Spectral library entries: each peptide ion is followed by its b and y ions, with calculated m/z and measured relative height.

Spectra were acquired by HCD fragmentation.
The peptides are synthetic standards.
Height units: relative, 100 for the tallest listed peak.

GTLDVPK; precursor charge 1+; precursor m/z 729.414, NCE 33
• 147.11, 9 = y1+
• 159.08, 11 = b2+
• 244.17, 100 = y2+
• 272.16, 3 = b3+
• 343.23, 11 = y3+
• 387.19, 50 = b4+
• 458.26, 16 = y4+
• 486.26, 11 = b5+
• 571.34, 2 = y5+

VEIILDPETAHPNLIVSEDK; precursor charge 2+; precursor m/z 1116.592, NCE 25
• 342.20, 50 = b3+
• 455.29, 50 = b4+
• 683.40, 50 = b6+
• 775.40, 100 = y14++
• 832.91, 33 = y15++
• 889.45, 33 = y16++
• 945.99, 17 = y17++
• 1002.54, 33 = y18++
• 1014.55, 50 = y9+
• 1151.61, 17 = y10+
• 1218.64, 17 = b11+
• 1549.79, 100 = y14+
• 1664.81, 33 = y15+

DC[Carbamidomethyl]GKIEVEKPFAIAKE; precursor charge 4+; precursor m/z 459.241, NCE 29
• 148.06, 33 = y1+
• 230.64, 7 = y4++
• 266.16, 1 = y5++
• 276.06, 24 = b2+
• 276.16, 17 = y2+
• 333.09, 2 = b3+
• 347.19, 34 = y3+
• 352.16, 3 = b6++
• 377.89, 4 = y10+++
• 388.22, 20 = y7++
• 452.27, 11 = y8++
• 458.59, 33 = y12+++
• 460.28, 20 = y4+
• 461.18, 7 = b4+
• 501.29, 7 = y13+++
• 516.79, 14 = y9++
• 520.30, 100 = y14+++
• 531.31, 15 = y5+
• 566.32, 34 = y10++
• 573.64, 19 = y15+++
• 630.85, 28 = y11++
• 652.32, 2 = b11++
• 678.38, 6 = y6+
• 687.39, 25 = y12++
• 703.31, 7 = b6+
• 744.38, 1 = b13++
• 775.43, 25 = y7+
• 802.38, 3 = b7+
• 903.53, 2 = y8+
• 931.42, 2 = b8+
• 1032.57, 2 = y9+

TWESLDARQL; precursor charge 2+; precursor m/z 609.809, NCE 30
• 132.10, 5 = y1+
• 288.13, 72 = b2+
• 416.26, 5 = y3+
• 417.18, 12 = b3+
• 487.30, 31 = y4+
• 504.21, 2 = b4+
• 559.29, 2 = y9++
• 602.33, 28 = y5+
• 715.41, 15 = y6+
• 802.44, 62 = y7+
• 931.48, 100 = y8+
• 959.46, 3 = b8+
• 1117.56, 2 = y9+

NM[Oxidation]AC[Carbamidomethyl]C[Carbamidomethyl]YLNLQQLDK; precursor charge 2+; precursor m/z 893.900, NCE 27
• 147.11, 20 = y1+
• 262.09, 100 = b2+
• 262.14, 52 = y2+
• 333.12, 38 = b3+
• 375.22, 54 = y3+
• 493.15, 21 = b4+
• 503.28, 41 = y4+
• 631.34, 42 = y5+
• 744.43, 27 = y6+
• 816.25, 8 = b6+
• 858.47, 66 = y7+
• 929.33, 10 = b7+
• 971.55, 30 = y8+
• 1134.62, 31 = y9+
• 1156.46, 18 = b9+
• 1294.65, 39 = y10+
• 1412.58, 7 = b11+
• 1454.68, 33 = y11+
• 1525.71, 46 = y12+

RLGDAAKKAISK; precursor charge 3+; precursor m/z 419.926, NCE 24
• 147.11, 12 = y1+
• 408.77, 100 = y8++
• 418.27, 12 = y4+
• 420.76, 12 = b8++
• 442.24, 62 = b4+
• 512.82, 25 = b10++
• 546.36, 25 = y5+
• 556.33, 50 = b11++
• 584.32, 25 = b6+

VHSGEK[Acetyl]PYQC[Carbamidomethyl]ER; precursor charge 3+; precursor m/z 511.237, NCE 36
• 175.12, 25 = y1+
• 237.13, 74 = b2+
• 304.16, 7 = y2+
• 324.17, 19 = b3+
• 340.67, 14 = b6++
• 381.19, 5 = b4+
• 426.69, 15 = y6++
• 464.19, 44 = y3+
• 510.23, 28 = b5+
• 592.25, 85 = y4+
• 680.34, 56 = b6+
• 755.31, 59 = y5+
• 852.37, 100 = y6+
• 940.45, 1 = b8+